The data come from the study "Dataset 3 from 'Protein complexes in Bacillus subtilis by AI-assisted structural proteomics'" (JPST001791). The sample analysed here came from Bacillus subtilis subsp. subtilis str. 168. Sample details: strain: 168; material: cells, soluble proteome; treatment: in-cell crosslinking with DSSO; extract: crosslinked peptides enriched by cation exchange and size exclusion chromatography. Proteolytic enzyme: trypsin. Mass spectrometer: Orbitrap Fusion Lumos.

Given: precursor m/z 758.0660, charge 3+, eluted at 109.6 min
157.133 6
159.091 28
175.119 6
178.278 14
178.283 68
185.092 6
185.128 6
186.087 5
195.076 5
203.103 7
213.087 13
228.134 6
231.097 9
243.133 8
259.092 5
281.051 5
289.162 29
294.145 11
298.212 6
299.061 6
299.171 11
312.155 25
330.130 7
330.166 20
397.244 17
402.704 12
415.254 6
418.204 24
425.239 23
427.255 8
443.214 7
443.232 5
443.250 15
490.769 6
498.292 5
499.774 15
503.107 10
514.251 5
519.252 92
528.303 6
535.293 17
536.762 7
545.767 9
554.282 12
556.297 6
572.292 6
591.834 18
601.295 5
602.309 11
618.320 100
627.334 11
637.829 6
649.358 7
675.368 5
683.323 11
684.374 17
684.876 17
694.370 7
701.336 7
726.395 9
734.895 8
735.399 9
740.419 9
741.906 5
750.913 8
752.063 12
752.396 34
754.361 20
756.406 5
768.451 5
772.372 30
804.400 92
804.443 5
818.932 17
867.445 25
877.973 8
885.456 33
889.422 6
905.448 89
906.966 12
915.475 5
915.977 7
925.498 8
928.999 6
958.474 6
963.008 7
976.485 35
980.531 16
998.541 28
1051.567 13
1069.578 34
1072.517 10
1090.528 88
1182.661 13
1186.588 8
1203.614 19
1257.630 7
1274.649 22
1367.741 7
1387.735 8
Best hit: ETVIEEAILAINATWVTENR
Match probability: 0.99
Lower-ranked matches: nothing close
Modified residues: none
Chemical formula: C100H162N26O34
Precursor mass error: +0.7 ppm
Intensity explained: 77%
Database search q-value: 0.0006
Species: Bacillus subtilis
Observed mass: 2271.176 Da
Residues the ladder does not order: E1-T2
Fragment matches:
| m/z | ion |
|---|---|
| 175.119 | y1 |
| 289.162 | y2 |
| 418.204 | y3 |
| 519.252 | y4 |
| 618.320 | y5 |
| 804.400 | y6 |
| 402.704 | y6^2+ |
| 905.448 | y7 |
| 976.485 | y8 |
| 1090.528 | y9 |
| 545.767 | y9^2+ |
| 1203.614 | y10 |
| 602.309 | y10^2+ |
| 1274.649 | y11 |
| 637.829 | y11^2+ |
| 1387.735 | y12 |
| 694.370 | y12^2+ |
| 750.913 | y13^2+ |
| 915.475 | y16^2+ |
| 231.097 | b2 |
| 330.166 | b3 |
| 443.250 | b4 |
| 572.292 | b5 |
| 701.336 | b6 |
| 772.372 | b7 |
| 885.456 | b8 |
| 998.541 | b9 |
| 1069.578 | b10 |
| 1182.661 | b11 |
| 1367.741 | b13 |
| 601.295 | y5-17 |
| 958.474 | y8-18 |
| 1072.517 | y9-18 |
| 536.762 | y9-18^2+ |
| 1186.588 | y10-17 |
| 1257.630 | y11-17 |
| 741.906 | y13-18^2+ |
| 906.966 | y16-17^2+ |
| 963.008 | y17-18^2+ |
| 213.087 | b2-18 |
| 312.155 | b3-18 |
| 425.239 | b4-18 |
| 554.282 | b5-18 |
| 683.323 | b6-18 |
| 754.361 | b7-18 |
| 867.445 | b8-18 |
| 980.531 | b9-18 |
| 1051.567 | b10-18 |
| 203.103 | a2 |
| 415.254 | a4 |
| 752.063 | p-18^3+ |
| 752.396 | p-17^3+ |
| 157.133 | int(AI-28) |
| 185.128 | int(AI) |
| 186.087 | int(NA) |
| 228.134 | int(IN) |
| 243.133 | int(IE) |
| 259.092 | int(EE) |
| 298.212 | int(AIL) |
| 299.171 | int(AIN) |
| 330.130 | int(EEA) |
| 427.255 | int(EAIL) |
| 443.214 | int(IEEA) |
| 159.091 | imm. W |
| 915.977 | y16^2+ M+1 |